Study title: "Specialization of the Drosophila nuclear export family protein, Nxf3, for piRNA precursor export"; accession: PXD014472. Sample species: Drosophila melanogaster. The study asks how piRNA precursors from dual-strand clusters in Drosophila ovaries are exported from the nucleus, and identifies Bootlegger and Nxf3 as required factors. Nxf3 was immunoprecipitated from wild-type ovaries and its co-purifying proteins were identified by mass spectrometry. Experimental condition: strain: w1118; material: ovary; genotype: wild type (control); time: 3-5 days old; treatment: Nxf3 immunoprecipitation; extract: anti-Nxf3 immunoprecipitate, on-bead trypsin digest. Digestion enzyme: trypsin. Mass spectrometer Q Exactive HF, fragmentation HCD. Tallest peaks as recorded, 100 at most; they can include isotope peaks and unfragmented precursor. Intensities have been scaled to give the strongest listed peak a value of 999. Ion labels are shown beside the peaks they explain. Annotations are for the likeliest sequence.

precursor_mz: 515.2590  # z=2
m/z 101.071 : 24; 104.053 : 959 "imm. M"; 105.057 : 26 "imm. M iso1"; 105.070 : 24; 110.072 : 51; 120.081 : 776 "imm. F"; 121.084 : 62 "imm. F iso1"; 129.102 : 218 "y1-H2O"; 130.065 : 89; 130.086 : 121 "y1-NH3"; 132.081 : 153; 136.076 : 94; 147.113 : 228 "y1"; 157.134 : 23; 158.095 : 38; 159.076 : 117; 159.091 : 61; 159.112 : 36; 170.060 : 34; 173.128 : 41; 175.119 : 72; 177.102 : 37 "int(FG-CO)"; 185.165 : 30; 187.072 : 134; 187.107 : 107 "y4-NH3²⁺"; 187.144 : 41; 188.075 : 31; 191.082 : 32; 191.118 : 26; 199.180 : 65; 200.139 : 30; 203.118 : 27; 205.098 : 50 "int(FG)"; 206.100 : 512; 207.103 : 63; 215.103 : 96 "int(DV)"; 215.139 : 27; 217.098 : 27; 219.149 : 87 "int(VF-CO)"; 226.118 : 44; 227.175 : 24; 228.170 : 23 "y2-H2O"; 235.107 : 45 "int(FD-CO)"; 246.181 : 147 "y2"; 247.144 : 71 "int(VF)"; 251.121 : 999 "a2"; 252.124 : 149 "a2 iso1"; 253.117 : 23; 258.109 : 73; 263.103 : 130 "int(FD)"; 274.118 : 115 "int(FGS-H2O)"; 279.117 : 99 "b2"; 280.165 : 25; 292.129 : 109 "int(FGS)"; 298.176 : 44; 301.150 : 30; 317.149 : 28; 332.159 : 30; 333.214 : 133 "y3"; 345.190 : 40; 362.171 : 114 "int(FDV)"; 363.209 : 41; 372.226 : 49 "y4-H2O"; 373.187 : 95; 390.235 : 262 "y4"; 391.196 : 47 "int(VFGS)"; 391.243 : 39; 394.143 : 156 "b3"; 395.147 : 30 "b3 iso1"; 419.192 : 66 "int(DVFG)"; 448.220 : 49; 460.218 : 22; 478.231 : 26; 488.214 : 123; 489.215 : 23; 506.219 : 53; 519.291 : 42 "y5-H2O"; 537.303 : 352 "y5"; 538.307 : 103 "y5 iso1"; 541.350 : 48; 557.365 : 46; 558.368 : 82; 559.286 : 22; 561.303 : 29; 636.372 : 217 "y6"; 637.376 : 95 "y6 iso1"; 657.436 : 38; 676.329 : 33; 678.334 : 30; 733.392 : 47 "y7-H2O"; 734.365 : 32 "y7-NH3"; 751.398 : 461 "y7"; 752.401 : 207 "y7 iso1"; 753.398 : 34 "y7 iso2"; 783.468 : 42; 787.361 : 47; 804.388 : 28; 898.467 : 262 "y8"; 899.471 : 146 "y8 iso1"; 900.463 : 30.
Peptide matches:
  MFDVFGSVK (confident, 99%)
PTMs: none
Formula: C48H72N10O13S
Precursor mass error: +3.2 ppm
Bond coverage: 8 of 8
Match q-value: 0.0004
Protein match: Innexin inx2 (Inx2, Q9V427)
Protein positions: 1-9
Organism: Drosophila melanogaster
Order taken from the database: none